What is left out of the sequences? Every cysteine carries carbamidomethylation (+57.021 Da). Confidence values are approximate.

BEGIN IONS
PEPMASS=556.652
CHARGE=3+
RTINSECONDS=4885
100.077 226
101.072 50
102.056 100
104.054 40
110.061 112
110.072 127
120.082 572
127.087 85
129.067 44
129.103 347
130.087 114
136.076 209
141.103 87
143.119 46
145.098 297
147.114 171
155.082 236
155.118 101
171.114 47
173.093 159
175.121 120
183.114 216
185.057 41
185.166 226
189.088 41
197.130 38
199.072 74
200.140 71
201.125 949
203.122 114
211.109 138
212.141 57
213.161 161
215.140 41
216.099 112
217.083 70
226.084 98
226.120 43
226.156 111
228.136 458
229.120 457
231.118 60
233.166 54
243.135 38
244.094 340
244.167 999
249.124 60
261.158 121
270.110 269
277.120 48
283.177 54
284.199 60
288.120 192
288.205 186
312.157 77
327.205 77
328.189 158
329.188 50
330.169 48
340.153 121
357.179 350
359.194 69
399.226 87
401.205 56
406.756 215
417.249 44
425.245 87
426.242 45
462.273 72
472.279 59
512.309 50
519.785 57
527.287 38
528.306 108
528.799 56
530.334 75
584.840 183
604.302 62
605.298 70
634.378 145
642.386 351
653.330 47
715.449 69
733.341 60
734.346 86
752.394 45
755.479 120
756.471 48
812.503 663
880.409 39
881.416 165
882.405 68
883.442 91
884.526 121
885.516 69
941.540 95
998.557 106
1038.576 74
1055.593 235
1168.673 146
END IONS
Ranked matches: {"ATDLVINEPGKLELR": "99%"}
Molecular formula: C73H126N20O24
Bond coverage: 12 of 14
Taxon: Candida albicans
Precursor neutral mass: 1666.934 Da
Order taken from the database: A1-T2, G10-K11
Explained peaks: immonium E (102.06), a2 (145.10), b2-H2O (155.08), b2 (173.09), y1 (175.12), b3-H2O (270.11), PGK internal (283.18), b3 (288.12), y2 (288.21), TDL-H2O internal (312.16), VIN internal (327.21), DLV internal (328.19), TDL internal (330.17), INE internal (357.18), b4 (401.21), y7++ (406.76), y3 (417.25), y8-H2O++ (462.27), y9-NH3++ (519.79), y4 (530.33), y10++ (584.84), y11++ (634.38), y6 (715.45), y7 (812.50), y8 (941.54), y9 (1055.59), y10 (1168.67)

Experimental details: Organism: Candida albicans. Sample details: material: isolated mitochondria; extract: FASP trypsin digest. The digestion used trypsin. The instrument was LTQ Orbitrap Elite, and the fragmentation method was HCD.